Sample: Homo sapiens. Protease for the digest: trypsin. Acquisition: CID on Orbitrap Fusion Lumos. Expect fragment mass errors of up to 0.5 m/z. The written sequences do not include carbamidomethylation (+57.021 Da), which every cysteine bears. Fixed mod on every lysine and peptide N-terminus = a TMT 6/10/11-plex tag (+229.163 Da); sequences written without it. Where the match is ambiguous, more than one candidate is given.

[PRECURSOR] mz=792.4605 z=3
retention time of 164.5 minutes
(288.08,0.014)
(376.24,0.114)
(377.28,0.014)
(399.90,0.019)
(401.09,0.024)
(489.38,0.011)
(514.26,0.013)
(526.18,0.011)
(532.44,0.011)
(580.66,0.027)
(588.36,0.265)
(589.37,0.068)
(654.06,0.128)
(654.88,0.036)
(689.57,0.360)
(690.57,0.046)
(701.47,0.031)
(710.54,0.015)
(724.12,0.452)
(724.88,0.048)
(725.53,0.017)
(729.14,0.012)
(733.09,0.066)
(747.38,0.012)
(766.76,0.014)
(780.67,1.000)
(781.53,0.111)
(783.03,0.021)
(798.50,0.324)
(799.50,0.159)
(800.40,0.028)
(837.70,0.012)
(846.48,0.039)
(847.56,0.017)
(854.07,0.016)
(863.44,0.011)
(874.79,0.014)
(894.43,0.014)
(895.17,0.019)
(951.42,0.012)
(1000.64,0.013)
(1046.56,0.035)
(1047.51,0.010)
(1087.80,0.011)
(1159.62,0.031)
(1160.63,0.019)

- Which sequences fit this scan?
  LEQFVSILM[+15.9949]ASIPLPDK (firm)

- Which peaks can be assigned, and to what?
  376.24 = y1+ +K, 588.36 = y3+ +PD, 701.47 = y4+ +L, 798.50 = y5+ +P, 846.48 = b5+, 1046.56 = b7+ +SI, 1159.62 = b8+ +L, 580.66 = b8++, 654.06 = b9++ +M[+15.9949], 689.57 = b10++ +A, 733.09 = b11++ +S, 724.12 = b11-H2O++, 780.67 = b12-H2O++, 377.28 = y1+ iso1, 589.37 = y3+ iso1, 799.50 = y5+ iso1, 847.56 = b5+ iso1, 1047.51 = b7+ iso1, 1160.63 = b8+ iso1